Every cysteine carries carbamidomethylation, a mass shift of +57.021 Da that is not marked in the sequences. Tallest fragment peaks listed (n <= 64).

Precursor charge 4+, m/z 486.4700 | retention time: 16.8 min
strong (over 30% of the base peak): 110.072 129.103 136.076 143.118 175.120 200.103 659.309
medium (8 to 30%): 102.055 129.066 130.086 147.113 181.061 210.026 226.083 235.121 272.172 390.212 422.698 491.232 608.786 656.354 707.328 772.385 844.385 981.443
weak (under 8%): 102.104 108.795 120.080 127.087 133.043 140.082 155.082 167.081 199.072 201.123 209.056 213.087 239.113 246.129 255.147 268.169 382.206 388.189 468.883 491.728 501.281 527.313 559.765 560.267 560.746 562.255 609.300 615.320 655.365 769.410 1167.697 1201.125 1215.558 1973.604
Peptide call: ENPNCLPHHHQCFPR
P(correct): 0.99
PTMs: only the fixed ones
Theoretical neutral mass: 1941.8475 Da
Intensity explained: 33%
Bond coverage: 7 of 14
Source protein: Germ cell-specific gene 1 protein (GSG1, Q2KHT4)
Taxon: Homo sapiens
Residues whose order the peaks leave open: E1-L6, Q11-F13
Peaks accounted for: 175.120 y1, 272.172 y2, 707.328 y5, 844.385 y6, 422.698 y6^2, 981.443 y7, 491.232 y7^2, 559.765 y8^2, 1215.558 y9, 255.147 y2-NH3, 562.255 y4-NH3, 226.083 b2-H2O, 102.055 a1, 110.072 immonium H, 120.080 immonium F, 133.043 immonium C(cam), 560.267 y8^2 isotope

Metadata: The sample was prepared from Homo sapiens. Sample conditions: material: ejaculated spermatozoa. The protease here was trypsin. Note that fragmentation was by HCD.